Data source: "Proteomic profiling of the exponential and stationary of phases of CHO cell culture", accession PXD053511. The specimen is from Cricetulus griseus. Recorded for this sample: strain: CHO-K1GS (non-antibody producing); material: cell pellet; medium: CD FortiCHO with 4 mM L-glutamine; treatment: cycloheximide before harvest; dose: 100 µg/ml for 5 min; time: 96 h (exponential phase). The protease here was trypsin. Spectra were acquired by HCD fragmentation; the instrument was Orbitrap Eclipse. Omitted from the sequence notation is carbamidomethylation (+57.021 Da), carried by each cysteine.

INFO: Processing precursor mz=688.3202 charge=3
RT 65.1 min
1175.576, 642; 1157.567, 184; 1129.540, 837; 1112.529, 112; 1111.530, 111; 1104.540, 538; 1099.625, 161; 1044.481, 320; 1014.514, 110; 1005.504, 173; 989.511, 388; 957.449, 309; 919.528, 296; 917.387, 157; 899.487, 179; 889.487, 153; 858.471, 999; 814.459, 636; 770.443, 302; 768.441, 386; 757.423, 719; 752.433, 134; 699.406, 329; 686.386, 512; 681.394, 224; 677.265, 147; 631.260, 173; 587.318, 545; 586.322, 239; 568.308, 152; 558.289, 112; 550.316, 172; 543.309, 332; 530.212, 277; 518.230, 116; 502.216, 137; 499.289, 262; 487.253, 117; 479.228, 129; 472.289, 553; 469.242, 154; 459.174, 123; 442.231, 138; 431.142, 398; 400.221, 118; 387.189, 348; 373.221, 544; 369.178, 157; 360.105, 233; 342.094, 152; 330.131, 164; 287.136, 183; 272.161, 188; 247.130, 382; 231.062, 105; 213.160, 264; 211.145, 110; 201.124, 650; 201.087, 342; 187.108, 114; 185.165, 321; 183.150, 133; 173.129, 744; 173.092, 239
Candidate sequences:
  AEEGYENLLSPSDM(+15.99)NHLK (high)
Mods: oxidation on M14
Molecular formula: C87H135N23O33S
Matched intensity: 11%
Bond coverage: 6 of 17
Residues whose order the peaks leave open: A1-E2, G4-L8, P11-S12, D13-K18
Assignments: 173.092: a2, 201.087: b2, 330.131: b3, 387.189: y6^2, 479.228: y8^2, 957.449: y8, 1044.481: y9, 1157.567: y10
Another precursor seems to contribute: SLADMTAVDVPTR, charge 2, m/z 688.35; its peaks: 201.124: b2, 272.161: b3, 373.221: y3, 472.289: y4, 518.230: b5, 587.318: y5, 686.386: y6, 757.423: y7, 858.471: y8, 989.511: y9, 1104.540: y10, 1175.576: y11